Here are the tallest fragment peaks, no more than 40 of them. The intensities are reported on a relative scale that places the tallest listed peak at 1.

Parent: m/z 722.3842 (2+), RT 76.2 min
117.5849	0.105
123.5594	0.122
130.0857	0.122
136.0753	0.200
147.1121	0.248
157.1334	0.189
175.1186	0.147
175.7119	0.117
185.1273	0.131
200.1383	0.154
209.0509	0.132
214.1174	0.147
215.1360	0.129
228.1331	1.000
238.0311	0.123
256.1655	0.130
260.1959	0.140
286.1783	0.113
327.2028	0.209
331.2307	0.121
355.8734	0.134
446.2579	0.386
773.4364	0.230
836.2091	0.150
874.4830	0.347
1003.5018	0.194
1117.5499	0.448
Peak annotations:
147.1121 y(1) +K
260.1959 y(2) +L
331.2307 y(3) +A
446.2579 y(4) +D
773.4364 y(7) +DLV
874.4830 y(8) +T
228.1331 b(3) +GGI
327.2028 b(4) +V
130.0857 y(1)-NH3
200.1383 a(3)
157.1334 AL-CO internal
185.1273 AL internal
214.1174 VN internal
Best hit: GGIVNETDLVDALK
Confidence in the match: high, 99%
Mods: none
Elemental formula: C62H106N16O23
Monoisotopic mass: 1442.7617 Da
Precursor mass error: -5.4 ppm
Explained intensity: 60%
Protein match: D-3-phosphoglycerate dehydrogenase (serA, A0A0K2GHQ9)
Measured neutral mass: 1442.754 Da
Residues whose order the peaks leave open: G1-I3, N5-E6, D8-V10

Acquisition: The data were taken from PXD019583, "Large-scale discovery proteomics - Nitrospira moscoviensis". The sample derives from Nitrospira moscoviensis. Experimental condition: run type: fraction series; strain: M-1; genome: NZ_CP011801.1; material: cells; medium: NOB mineral salts medium with nitrite; setting: membrane bioreactor, steady state; extract: soluble protein fraction, high pH reversed-phase fractionated; fraction: high pH fraction 3. The protease used was trypsin. Mass spectrometer used: Q Exactive.